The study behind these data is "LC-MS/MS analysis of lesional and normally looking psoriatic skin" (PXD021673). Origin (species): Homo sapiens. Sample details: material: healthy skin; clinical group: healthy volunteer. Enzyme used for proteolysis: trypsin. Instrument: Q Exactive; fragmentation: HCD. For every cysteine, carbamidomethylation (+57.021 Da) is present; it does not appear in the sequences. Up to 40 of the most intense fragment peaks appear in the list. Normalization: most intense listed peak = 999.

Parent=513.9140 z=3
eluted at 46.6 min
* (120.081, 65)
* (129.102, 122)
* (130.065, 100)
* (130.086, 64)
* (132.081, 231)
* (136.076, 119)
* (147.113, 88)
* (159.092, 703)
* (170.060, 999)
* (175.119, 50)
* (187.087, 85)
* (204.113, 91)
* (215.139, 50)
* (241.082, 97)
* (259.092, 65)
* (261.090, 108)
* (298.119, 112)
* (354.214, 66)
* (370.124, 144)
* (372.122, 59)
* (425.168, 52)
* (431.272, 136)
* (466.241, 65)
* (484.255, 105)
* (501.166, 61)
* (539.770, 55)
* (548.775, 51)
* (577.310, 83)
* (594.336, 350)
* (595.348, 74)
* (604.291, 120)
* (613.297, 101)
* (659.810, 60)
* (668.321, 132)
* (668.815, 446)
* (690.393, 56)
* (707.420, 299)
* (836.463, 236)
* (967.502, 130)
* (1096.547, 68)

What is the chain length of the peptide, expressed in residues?
Number of residues: 11.

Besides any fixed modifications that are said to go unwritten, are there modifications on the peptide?
No, there is none to report.

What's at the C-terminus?
K (lysine).

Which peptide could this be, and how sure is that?
* WQEEMELYRQK - 99%

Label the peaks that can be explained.
- y1-H2O+, 129.102
- y1-NH3+, 130.086
- Imm-Y, 136.076
- y1+, 147.113
- Imm-W, 159.092
- int. EE-H2O, 241.082
- int. EE, 259.092
- int. EM, 261.090
- b2-NH3+, 298.119
- y5++, 354.214
- y3+, 431.272
- y7++, 484.255
- y8-H2O++, 539.770
- y8++, 548.775
- y4-NH3+, 577.310
- y4+, 594.336
- y9-H2O++, 604.291
- y9++, 613.297
- y10-H2O++, 668.321
- y10-NH3++, 668.815
- y5-NH3+, 690.393
- y5+, 707.420
- y6+, 836.463
- y7+, 967.502
- y8+, 1096.547

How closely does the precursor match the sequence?
By calculation the m/z is 513.9135, which means an error of +0.9 ppm.

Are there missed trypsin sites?
Yes, 1; the enzyme did not cut after R9.

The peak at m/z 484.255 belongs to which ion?
For m/z 484.255, the assignment is y7++: the last 7 residues (MELYRQK), charge 2+.

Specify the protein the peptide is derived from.
Apolipoprotein A-I (APOA1, P02647), residues 132 to 142.